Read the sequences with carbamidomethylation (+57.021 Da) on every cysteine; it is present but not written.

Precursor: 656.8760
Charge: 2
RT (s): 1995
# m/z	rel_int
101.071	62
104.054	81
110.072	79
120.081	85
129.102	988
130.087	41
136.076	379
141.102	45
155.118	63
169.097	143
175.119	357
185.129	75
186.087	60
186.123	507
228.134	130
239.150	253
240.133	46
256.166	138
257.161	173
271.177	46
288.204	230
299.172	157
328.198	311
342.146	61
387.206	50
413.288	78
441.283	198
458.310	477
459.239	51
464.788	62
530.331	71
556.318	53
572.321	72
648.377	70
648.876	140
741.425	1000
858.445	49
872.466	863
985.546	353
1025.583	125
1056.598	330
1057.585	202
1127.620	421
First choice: GKAAIMPADGLIR
Reliability: 0.99
Not ruled out: none close
PTMs: none
Mass error: +3.2 ppm
Intensity explained: 68%
Cleavages seen: 8 of 12
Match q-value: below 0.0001
Protein match: Peptidyl-prolyl cis-trans isomerase (CCNA_02889, A0A0H3CBQ0)
Location: 104-116
Protein's organism: Caulobacter vibrioides
Precursor neutral mass: 1311.737 Da
Ions assigned:
ion	m/z
imm(M)	104.054
b2-NH3	169.097
y1	175.119
int. AI	185.129
b2	186.123
b3-H2O	239.150
b3-NH3	240.133
int. AAI	256.166
b3	257.161
y2-NH3	271.177
y2	288.204
b4	328.198
int. AAIM	387.206
a5	413.288
b5	441.283
y4	458.310
y5-NH3	556.318
b6	572.321
y7	741.425
y8	872.466
y9	985.546
y10	1056.598
y11	1127.620

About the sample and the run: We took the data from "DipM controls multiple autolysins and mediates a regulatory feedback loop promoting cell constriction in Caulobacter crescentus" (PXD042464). The sample was sourced from Caulobacter vibrioides. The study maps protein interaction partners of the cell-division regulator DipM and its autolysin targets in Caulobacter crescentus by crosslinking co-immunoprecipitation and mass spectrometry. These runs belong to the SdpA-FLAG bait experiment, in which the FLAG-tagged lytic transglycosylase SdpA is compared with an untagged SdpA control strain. Experimental condition: strain: NA1000 derivative; material: cells; extract: anti-FLAG co-immunoprecipitation after formaldehyde crosslinking. Digest: trypsin. Which instrument and fragmentation? Q Exactive Plus and HCD.